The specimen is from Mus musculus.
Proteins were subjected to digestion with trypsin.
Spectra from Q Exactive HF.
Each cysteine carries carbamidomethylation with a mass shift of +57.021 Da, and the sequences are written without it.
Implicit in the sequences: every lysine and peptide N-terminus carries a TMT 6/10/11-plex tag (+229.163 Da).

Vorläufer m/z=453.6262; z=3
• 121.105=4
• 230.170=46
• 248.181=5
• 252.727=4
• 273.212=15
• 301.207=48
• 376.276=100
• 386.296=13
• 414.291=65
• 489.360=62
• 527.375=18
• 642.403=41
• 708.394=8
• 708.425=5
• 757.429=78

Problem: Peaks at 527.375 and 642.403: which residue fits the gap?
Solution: Here the gap is 115.028, a match for aspartate (D) with its residue mass of 115.027.

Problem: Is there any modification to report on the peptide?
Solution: No.

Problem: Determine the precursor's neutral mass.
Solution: 1357.857 Da, found by subtracting 1.00728 from the m/z and multiplying the difference by 3.

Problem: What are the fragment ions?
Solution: {"intact tag": 230.170, "a1": 273.212, "b1": 301.207, "y1": 376.276, "a2": 386.296, "b2": 414.291, "y2": 489.360, "b3": 527.375, "b4": 642.403, "b5": 757.429}

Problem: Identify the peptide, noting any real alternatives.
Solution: AILDDLLK
Chance of being right: 99%